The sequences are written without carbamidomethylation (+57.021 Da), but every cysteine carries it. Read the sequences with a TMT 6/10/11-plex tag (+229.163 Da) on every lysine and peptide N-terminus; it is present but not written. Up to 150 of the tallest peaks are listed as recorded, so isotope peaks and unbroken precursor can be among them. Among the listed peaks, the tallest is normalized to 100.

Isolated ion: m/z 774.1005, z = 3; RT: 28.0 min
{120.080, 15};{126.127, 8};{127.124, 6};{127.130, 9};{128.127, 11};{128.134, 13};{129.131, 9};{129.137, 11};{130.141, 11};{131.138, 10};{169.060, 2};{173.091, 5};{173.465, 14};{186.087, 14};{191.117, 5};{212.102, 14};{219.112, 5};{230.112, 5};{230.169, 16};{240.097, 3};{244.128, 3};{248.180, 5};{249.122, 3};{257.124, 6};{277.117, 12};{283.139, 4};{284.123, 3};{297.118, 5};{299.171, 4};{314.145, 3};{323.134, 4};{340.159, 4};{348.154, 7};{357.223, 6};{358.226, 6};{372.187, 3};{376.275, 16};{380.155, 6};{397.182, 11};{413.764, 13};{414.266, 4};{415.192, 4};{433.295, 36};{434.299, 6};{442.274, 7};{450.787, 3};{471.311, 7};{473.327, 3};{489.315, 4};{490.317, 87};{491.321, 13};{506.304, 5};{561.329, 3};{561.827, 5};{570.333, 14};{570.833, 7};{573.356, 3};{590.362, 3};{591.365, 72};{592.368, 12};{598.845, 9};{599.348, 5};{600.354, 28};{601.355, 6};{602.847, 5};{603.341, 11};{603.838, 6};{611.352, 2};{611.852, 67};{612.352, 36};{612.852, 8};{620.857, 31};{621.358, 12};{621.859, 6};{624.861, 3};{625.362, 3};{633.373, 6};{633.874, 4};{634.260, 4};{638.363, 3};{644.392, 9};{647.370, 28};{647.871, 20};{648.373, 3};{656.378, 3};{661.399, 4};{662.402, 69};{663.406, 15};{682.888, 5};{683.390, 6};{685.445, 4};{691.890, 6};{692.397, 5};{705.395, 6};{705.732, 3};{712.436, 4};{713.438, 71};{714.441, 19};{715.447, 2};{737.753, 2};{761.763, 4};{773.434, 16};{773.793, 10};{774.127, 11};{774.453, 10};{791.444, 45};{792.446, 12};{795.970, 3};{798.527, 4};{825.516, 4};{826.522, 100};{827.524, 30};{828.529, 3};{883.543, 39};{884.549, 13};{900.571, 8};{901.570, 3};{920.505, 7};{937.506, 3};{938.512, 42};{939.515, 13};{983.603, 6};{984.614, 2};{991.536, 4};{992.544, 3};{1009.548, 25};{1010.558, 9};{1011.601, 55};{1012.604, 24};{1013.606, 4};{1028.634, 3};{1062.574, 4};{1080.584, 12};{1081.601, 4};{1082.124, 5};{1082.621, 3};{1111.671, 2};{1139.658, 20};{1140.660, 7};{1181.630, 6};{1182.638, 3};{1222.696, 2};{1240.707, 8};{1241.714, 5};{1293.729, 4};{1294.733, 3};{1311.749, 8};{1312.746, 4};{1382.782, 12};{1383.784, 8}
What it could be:
1. QIELLGQQTAAFEATGGK (prob. 99%)
Mods: only the fixed ones
Elemental formula: C97[13C]8H172N24[15N]2O32
Precursor error: -1.9 ppm
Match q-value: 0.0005
Observed mass: 2319.280 Da
Residues the ladder does not order: none
Peak identities: 826.522 = b5, 490.317 = y3, 591.365 = y4, 713.438 = b4, 662.402 = y5, 1011.601 = b7, 791.444 = y6, 938.512 = y7, 883.543 = b6, 433.295 = y2, 827.524 = b5 isotope, 600.354 = b3, 1009.548 = y8, 1012.604 = b7 isotope, 1139.658 = b8, 714.441 = b4 isotope, 230.169 = cleaved tag, 376.275 = y1, 120.080 = imm F, 663.406 = y5 isotope, 212.102 = internal-QT-H2O, 186.087 = internal-GQ, 884.549 = b6 isotope, 128.134 = tag reporter, 939.515 = y7 isotope, 491.321 = y3 isotope, 1080.584 = y9, 1382.782 = b11, 792.446 = y6 isotope, 277.117 = internal-FE, 592.368 = y4 isotope, 130.141 = tag reporter, 128.127 = tag reporter, 129.137 = tag reporter, 131.138 = tag reporter, 1010.558 = y8 isotope, 129.131 = tag reporter, 127.130 = tag reporter, 644.392 = y5-H2O, 1240.707 = b9, 1383.784 = b11 isotope, 126.127 = tag reporter, 1311.749 = b10, 1140.660 = b8 isotope, 471.311 = b2, 348.154 = internal-AFE, 920.505 = y7-H2O, 1181.630 = y10, 601.355 = b3 isotope, 358.226 = b1, 983.603 = a7, 127.124 = tag reporter, 257.124 = internal-QQ, 434.299 = y2 isotope, 1241.714 = b9 isotope, 230.112 = internal-QT, 173.091 = internal-TA, 191.117 = internal-AF-CO, 219.112 = internal-AF, 798.527 = a5, 991.536 = y8-H2O, 1312.746 = b10 isotope, 1013.606 = b7 2nd isotope, 1062.574 = y9-H2O, 685.445 = a4, 299.171 = internal-LGQ, 1293.729 = b10-H2O, 415.192 = internal-GQQT, 1294.733 = b10-H2O isotope, 314.145 = internal-GQQ, 244.128 = internal-TAA, 573.356 = y4-H2O, 828.529 = b5 2nd isotope, 1182.638 = y10 isotope, 372.187 = internal-QTAA, 992.544 = y8-H2O isotope, 249.122 = internal-FE-CO, 1111.671 = a8, 984.614 = a7 isotope, 715.447 = b4 2nd isotope, 1222.696 = b9-H2O

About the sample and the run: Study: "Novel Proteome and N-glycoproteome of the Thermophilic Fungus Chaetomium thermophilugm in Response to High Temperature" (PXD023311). Derived from Thermochaetoides thermophila. Conditions of this sample: strain: CGMCC 3.17990; material: mycelium; medium: CCM medium; time: 3 days growth; temperature: 30, 50 and 55 °C mixed in one TMT set; fraction: 5. Protease used: trypsin. The instrument was Q Exactive Plus, and the fragmentation method was HCD.